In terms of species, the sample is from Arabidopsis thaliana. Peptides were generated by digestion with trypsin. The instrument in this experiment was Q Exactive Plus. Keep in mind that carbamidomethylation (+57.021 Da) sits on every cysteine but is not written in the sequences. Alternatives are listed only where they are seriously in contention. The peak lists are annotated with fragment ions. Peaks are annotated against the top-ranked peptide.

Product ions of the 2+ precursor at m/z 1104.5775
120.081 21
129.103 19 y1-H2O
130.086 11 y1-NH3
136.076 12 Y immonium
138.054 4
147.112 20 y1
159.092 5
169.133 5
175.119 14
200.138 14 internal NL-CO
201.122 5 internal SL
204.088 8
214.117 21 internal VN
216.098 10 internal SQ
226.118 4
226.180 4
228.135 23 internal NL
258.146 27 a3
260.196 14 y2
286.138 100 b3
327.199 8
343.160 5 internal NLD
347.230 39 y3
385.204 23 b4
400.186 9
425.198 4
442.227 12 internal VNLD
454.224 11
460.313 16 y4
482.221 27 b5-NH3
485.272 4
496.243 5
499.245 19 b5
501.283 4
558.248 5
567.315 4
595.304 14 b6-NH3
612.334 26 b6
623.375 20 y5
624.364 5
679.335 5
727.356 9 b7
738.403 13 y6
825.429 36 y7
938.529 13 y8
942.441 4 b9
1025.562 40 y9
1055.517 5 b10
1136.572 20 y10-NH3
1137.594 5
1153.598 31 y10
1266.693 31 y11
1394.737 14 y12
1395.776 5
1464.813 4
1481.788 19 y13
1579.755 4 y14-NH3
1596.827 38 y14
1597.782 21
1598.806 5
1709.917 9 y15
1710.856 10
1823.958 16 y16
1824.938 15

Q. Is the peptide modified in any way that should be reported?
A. No reportable modification.

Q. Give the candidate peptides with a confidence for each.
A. DGIVNLDSQLQSLSDYLSLK
Reliability: 99%

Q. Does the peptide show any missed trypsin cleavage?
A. None.

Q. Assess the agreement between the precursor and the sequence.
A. The calculated m/z equals 1104.5733; accordingly, the error equals +3.8 ppm.